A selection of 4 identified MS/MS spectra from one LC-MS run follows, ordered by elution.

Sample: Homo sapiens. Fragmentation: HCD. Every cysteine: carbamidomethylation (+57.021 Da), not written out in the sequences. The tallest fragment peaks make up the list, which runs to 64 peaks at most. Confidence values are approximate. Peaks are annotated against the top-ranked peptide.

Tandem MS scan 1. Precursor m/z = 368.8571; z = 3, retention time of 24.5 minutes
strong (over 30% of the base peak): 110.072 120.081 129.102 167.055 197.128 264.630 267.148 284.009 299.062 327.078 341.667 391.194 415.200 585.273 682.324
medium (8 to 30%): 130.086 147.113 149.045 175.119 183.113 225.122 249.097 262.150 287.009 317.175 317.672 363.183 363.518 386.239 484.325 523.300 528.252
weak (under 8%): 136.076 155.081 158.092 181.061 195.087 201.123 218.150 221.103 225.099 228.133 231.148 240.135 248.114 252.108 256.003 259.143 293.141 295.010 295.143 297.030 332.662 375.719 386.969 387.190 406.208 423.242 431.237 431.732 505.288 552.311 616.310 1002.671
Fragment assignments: 175.119 = y1 | 262.150 = y2 | 391.194 = y3 | 528.252 = y4 | 264.630 = y4++ | 585.273 = y5 | 293.141 = y5++ | 682.324 = y6 | 341.667 = y6++ | 415.200 = y7++ | 423.242 = b3 | 158.092 = y1-NH3 | 332.662 = y6-H2O++ | 259.143 = b2-NH3 | 406.208 = b3-NH3 | 363.183 = prec-NH3+++ | 155.081 = int(PG) | 195.087 = int(GH) | 267.148 = int(FF-CO) | 295.143 = int(FF) | 110.072 = imm H | 120.081 = imm F | 363.518 = prec-NH3+++ isotope
Best hit: KFFPGHESR (confidence 99%)

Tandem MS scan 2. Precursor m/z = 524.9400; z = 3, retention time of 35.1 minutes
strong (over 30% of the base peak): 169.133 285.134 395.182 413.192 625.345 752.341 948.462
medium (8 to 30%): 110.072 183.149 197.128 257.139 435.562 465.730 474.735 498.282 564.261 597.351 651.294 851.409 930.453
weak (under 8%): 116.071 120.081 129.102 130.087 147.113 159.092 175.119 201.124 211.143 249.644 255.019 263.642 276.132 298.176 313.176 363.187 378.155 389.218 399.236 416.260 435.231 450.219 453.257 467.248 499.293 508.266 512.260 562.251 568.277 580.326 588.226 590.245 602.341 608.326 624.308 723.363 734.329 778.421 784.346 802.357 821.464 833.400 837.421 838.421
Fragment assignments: 147.113 = y1 | 363.187 = y3 | 450.219 = y4 | 564.261 = y5 | 651.294 = y6 | 752.341 = y7 | 851.409 = y8 | 948.462 = y9 | 474.735 = y9++ | 285.134 = b2 | 413.192 = b3 | 263.642 = b4++ | 625.345 = b5 | 313.176 = b5++ | 821.464 = b7 | 129.102 = y1-H2O | 130.087 = y1-NH3 | 734.329 = y7-H2O | 833.400 = y8-H2O | 930.453 = y9-H2O | 465.730 = y9-H2O++ | 395.182 = b3-H2O | 508.266 = b4-H2O | 257.139 = a2 | 597.351 = a5 | 169.133 = int(VP-CO) | 197.128 = int(VP) | 201.124 = int(VT) | 276.132 = int(FQ) | 298.176 = int(PVT) | 389.218 = int(FQL) | 110.072 = imm H | 120.081 = imm F
Best hit: HFQLVPVTSNSSEK (confidence 99%)

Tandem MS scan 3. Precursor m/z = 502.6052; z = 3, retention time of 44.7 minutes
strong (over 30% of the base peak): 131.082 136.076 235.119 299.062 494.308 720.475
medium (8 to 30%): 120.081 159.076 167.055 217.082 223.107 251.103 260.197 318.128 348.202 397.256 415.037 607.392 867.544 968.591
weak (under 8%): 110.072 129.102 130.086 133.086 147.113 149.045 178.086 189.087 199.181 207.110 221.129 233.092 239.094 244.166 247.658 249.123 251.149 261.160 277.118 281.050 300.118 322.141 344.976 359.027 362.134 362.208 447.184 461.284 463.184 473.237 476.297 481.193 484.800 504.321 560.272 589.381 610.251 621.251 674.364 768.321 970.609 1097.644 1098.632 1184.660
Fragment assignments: 147.113 = y1 | 260.197 = y2 | 397.256 = y3 | 494.308 = y4 | 247.658 = y4++ | 607.392 = y5 | 720.475 = y6 | 867.544 = y7 | 968.591 = y8 | 484.800 = y8++ | 1097.644 = y9 | 1184.660 = y10 | 674.364 = y11++ | 159.076 = b2 | 322.141 = b3 | 129.102 = y1-H2O | 130.086 = y1-NH3 | 476.297 = y4-H2O | 621.251 = b6-H2O | 768.321 = b7-H2O | 131.082 = a2 | 189.087 = int(SE-CO) | 217.082 = int(SE) | 221.129 = int(TF-CO) | 223.107 = int(YS-CO) | 233.092 = int(YS-H2O) | 235.119 = int(PH) | 249.123 = int(TF) | 251.103 = int(YS) | 251.149 = int(HL) | 261.160 = int(FL) | 300.118 = int(SET-H2O) | 318.128 = int(SET) | 348.202 = int(LPH) | 362.208 = int(TFL) | 461.284 = int(LLPH) | 481.193 = int(YSET) | 110.072 = imm H | 120.081 = imm F | 136.076 = imm Y
Best hit: SAYSETFLLPHLK (confidence 99%)

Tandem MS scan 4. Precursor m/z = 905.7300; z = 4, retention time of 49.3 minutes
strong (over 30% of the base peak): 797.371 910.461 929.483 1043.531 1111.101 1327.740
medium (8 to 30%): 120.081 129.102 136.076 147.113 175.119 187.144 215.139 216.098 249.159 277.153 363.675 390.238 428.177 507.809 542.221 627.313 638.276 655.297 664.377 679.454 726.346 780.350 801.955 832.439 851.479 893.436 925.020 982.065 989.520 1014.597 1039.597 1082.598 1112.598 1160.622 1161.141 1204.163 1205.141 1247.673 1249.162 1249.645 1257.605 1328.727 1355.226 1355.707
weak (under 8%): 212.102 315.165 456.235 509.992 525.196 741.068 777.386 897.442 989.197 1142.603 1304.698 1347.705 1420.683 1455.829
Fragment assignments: 147.113 = y1 | 1014.597 = y8 | 507.809 = y8++ | 1327.740 = y11 | 664.377 = y11++ | 1455.829 = y12 | 801.955 = y13++ | 851.479 = y14++ | 925.020 = y15++ | 1082.598 = y18++ | 1111.101 = y19++ | 741.068 = y19+++ | 1160.622 = y20++ | 1204.163 = y21++ | 1247.673 = y22++ | 1355.226 = y24++ | 212.102 = b2 | 428.177 = b4 | 542.221 = b5 | 655.297 = b6 | 726.346 = b7 | 797.371 = b8 | 910.461 = b9 | 129.102 = y1-H2O | 525.196 = b5-NH3 | 638.276 = b6-NH3 | 780.350 = b8-NH3 | 893.436 = b9-NH3 | 627.313 = a6 | 216.098 = int(SQ) | 249.159 = int(LY-CO) | 277.153 = int(LY) | 390.238 = int(LYI) | 120.081 = imm F | 136.076 = imm Y
Best hit: PNSENIAAISQSSVGSDLFVFKPSEPRPLYIQK picked at isotope +1 (confidence 90%)